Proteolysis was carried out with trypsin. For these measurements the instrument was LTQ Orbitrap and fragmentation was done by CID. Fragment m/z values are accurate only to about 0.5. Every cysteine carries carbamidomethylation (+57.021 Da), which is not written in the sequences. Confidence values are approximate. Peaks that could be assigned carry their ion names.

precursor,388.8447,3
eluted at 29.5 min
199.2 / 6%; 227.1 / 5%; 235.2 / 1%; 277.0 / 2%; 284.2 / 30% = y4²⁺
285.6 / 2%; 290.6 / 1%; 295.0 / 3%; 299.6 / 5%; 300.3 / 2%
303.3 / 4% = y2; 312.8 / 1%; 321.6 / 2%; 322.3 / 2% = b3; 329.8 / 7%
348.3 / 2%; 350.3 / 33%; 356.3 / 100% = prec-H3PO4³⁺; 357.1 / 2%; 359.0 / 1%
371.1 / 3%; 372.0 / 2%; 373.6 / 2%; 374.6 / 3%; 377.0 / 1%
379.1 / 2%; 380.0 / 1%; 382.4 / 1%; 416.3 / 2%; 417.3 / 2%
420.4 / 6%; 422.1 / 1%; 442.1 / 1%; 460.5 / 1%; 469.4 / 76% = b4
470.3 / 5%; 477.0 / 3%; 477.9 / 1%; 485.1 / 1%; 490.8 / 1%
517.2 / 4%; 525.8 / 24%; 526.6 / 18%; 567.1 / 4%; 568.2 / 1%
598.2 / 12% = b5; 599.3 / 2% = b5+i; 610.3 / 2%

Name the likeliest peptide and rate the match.
LAHFEPS[Phospho]QR (very high)

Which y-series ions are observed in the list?
y2 and y4.